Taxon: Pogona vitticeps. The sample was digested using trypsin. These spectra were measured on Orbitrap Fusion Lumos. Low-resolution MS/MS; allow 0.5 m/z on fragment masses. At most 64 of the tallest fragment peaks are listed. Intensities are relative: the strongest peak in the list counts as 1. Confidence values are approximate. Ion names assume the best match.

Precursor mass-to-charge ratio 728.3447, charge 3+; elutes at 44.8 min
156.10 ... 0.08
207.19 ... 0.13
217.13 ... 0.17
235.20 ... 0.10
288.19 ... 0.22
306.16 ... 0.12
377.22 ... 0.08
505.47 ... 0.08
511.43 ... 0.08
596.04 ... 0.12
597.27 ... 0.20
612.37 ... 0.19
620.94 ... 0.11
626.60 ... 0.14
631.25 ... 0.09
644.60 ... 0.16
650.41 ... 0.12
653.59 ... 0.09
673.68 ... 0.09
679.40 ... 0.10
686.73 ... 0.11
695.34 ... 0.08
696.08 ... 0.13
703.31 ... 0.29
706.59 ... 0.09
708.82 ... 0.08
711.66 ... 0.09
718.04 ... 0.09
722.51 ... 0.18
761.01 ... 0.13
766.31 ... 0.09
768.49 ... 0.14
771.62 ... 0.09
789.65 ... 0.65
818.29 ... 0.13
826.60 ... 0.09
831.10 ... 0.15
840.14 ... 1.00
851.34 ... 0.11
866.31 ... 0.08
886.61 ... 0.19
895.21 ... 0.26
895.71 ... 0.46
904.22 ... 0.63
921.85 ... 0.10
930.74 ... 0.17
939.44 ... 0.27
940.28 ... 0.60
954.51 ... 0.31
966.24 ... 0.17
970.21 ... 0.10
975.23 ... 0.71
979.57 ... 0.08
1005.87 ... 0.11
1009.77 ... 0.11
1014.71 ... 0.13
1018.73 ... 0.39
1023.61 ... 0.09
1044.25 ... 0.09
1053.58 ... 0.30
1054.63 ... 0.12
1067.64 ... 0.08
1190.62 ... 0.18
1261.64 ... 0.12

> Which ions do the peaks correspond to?
m/z 156.10: y1
m/z 207.19: a2
m/z 217.13: b2-H2O
m/z 235.20: b2
m/z 288.19: b3-H2O
m/z 306.16: b3
m/z 377.22: b4
m/z 596.04: y10^2
m/z 612.37: y6
m/z 631.25: y11^2
m/z 695.34: y12^2
m/z 708.82: b13^2
m/z 722.51: parent-H2O^3
m/z 761.01: y13^2
m/z 768.49: y7
m/z 789.65: y14^2
m/z 831.10: y15-H2O^2
m/z 840.14: y15^2
m/z 904.22: y16^2
m/z 939.44: y17^2
m/z 954.51: y8
m/z 975.23: y18^2
m/z 1014.71: b19^2
m/z 1018.73: y19^2
m/z 1053.58: y9
m/z 1054.63: y9 iso1
m/z 1190.62: y10
m/z 1261.64: y11

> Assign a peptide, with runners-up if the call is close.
{"FSAAQTGMQAHVWRPGSSQH": "99%"}

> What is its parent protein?
Synaptopodin 2-like protein (SYNPO2L, A0A6J0TH30), residues 1054 to 1073.

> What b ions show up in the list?
b2, b3, b4, b13 and b19.

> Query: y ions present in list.
y1, y6, y7, y8, y9, y10, y11, y12, y13, y14, y15, y16, y17, y18 and y19.